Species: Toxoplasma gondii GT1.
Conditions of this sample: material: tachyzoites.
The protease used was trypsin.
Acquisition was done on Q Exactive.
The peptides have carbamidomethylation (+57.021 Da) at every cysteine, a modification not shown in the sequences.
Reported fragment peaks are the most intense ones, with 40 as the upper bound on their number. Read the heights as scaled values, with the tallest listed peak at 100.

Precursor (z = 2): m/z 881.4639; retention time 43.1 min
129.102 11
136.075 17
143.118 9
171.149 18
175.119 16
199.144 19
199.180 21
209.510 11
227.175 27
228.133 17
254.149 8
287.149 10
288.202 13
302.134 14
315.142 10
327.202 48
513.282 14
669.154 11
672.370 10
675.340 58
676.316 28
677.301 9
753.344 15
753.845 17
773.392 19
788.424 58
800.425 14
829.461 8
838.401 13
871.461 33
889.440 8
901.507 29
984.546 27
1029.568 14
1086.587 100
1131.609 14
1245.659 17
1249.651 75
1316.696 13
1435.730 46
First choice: VVQWYGQILGSNELR [very strong]
Modifications: none; Chemical formula: C80H124N22O23; Error: -4.4 ppm; Bond coverage: 10 of 14; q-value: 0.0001; Species: Toxoplasma gondii; Observed mass: 1760.913 Da; Order not shown by the fragments: G10-E13
Identified fragments: 136.075 Y immonium, 171.149 a2, 175.119 y1, 199.144 b2, 199.180 internal-IL-CO, 227.175 internal-IL, 228.133 internal-VQ, 287.149 internal-QW-CO, 288.202 y2, 315.142 internal-QW, 327.202 b3, 513.282 b4, 675.340 y6, 773.392 y13-H2O++, 788.424 y7, 901.507 y8, 1029.568 y9, 1086.587 y10, 1249.651 y11, 1435.730 y12